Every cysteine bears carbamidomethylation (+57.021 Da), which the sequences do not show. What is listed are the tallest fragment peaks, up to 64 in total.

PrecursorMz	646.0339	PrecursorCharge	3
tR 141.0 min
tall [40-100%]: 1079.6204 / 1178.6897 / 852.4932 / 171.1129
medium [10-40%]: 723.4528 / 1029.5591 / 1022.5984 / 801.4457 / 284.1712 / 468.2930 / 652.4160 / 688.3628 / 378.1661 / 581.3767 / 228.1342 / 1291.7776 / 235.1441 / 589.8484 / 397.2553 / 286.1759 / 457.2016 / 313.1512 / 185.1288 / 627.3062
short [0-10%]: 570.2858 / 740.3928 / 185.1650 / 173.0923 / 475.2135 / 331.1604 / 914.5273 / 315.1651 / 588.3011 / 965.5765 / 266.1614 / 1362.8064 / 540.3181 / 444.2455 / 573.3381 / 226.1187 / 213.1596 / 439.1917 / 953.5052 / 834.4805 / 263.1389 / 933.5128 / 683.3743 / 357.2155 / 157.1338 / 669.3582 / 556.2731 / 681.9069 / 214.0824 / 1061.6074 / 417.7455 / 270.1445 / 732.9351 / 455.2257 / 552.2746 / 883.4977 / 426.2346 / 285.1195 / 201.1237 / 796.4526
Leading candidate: GLGSSATAIVGGIEAALALHK (prob. 99%)
PTMs: none
Elemental formula: C85H146N24O27
Mass error: +0.5 ppm
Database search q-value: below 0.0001
Source protein: Homoserine kinase (thrB, O67332)
Residues: 88-108
Observed mass: 1935.080 Da
Fragment matches: y11 1079.6204, y12 1178.6897, y8 852.4932, b2 171.1129, y7 723.4528, y10 1022.5984, y2 284.1712, y4 468.2930, y6 652.4160, y5 581.3767, b3 228.1342, y13 1291.7776, y12²⁺ 589.8484, y3 397.2553, internal TAI 286.1759, internal AI 185.1288, b8-H2O 627.3062, b9-H2O 740.3928, internal IV-CO 185.1650, internal AT 173.0923, internal SATA 331.1604, b4 315.1651, y9 965.5765, y2-H2O 266.1614, y14 1362.8064, y11²⁺ 540.3181, internal IV 213.1596, b12-H2O 953.5052, y8-H2O 834.4805, internal ATAI 357.2155, internal AI-CO 157.1338, b7-H2O 556.2731, y14²⁺ 681.9069, y11-H2O 1061.6074, y8-H2O²⁺ 417.7455, b6-H2O 455.2257, y19²⁺ 883.4977

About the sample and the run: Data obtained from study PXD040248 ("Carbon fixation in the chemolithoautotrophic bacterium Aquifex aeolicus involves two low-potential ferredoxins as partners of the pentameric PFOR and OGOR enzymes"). The analysed material came from Aquifex aeolicus. Experimental condition: strain: VF5; material: cells; medium: SME mineral medium with thiosulfate under H2/CO2; time: late exponential phase; extract: total protein extract (5% SDS), S-Trap digestion. Proteins were proteolysed with trypsin. Peptides were fragmented with HCD and the spectra were recorded on Q Exactive.